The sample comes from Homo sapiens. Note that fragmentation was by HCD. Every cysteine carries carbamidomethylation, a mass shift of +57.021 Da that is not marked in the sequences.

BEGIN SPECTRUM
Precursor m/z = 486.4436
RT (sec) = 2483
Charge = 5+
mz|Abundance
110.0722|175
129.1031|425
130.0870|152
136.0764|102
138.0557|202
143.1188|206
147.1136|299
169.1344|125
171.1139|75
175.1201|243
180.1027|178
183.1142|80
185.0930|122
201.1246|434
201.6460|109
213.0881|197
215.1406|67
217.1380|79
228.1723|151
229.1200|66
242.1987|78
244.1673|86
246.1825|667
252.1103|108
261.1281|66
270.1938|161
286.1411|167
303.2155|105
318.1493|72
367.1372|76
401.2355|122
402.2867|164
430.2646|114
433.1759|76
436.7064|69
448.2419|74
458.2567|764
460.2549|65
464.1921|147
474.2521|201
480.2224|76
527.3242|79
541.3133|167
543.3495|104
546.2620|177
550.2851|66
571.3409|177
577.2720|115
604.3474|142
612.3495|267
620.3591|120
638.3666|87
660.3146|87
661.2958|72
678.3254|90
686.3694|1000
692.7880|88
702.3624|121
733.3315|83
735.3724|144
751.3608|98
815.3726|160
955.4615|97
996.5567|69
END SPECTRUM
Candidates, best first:
1. RIMGLDLPDGGHLTHGYM[Oxidation]SDVK, probability 0.90
Chemical formula: C104H166N30O33S2; Calculated monoisotopic mass: 2427.1675 Da; Cleavages seen: 10 of 21; Organism: Homo sapiens; Measured neutral mass: 2427.182 Da; Residues the ladder does not order: R1-I2, L7-T14, G16-M18, S19-D20
Matched peaks:
110.0722  imm. H
129.1031  y1-18
130.0870  y1-17
136.0764  imm. Y
147.1136  y1
228.1723  y2-18
242.1987  a2
246.1825  y2
252.1103  internal GGH
270.1938  b2
286.1411  internal GLD
318.1493  y8^3+
367.1372  internal DGGH
401.2355  b3
430.2646  a4
448.2419  y4
458.2567  b4
464.1921  internal PDGGH
543.3495  a5
571.3409  b5
577.2720  y5-18
686.3694  b6
751.3608  y7-64
815.3726  y7